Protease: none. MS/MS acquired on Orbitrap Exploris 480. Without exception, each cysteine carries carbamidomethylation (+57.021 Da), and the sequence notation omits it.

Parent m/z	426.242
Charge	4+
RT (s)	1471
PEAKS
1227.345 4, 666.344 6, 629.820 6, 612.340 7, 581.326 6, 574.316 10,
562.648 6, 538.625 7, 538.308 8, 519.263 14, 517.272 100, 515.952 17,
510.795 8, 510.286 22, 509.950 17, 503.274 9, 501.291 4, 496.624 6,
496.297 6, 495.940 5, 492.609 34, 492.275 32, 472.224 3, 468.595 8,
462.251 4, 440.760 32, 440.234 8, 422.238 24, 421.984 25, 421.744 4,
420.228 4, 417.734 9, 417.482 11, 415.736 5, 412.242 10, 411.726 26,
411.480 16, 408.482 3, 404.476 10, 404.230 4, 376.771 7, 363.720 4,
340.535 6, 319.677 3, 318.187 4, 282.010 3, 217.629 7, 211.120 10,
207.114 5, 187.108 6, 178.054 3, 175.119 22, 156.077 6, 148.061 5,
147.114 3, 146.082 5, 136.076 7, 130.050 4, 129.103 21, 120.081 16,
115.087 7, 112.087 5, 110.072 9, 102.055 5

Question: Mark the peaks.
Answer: 175.12: y_1 | 363.72: y_6(2+) | 412.24: y_7(2+) | 440.76: y_8(2+) | 468.60: y_12(3+) | 492.28: y_13(3+) | 408.48: y_14(4+) | 462.25: b_4 | 519.26: b_5 | 666.34: b_6 | 411.73: b_7(2+) | 440.23: b_8(2+) | 517.27: b_10(2+) | 629.82: b_12(2+) | 509.95: b_14(3+) | 612.34: y_11-NH3(2+) | 211.12: b_2-NH3 | 421.74: p-H2O(4+) | 421.98: p-NH3(4+) | 112.09: immonium R-NH3 | 120.08: immonium F | 136.08: immonium Y | 422.24: p-NH3(4+) 13C | 492.61: y_13(3+) 13C | 510.29: b_14(3+) 13C

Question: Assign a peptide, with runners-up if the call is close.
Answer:
1. ARAYGFRGPGPQLRR (99%)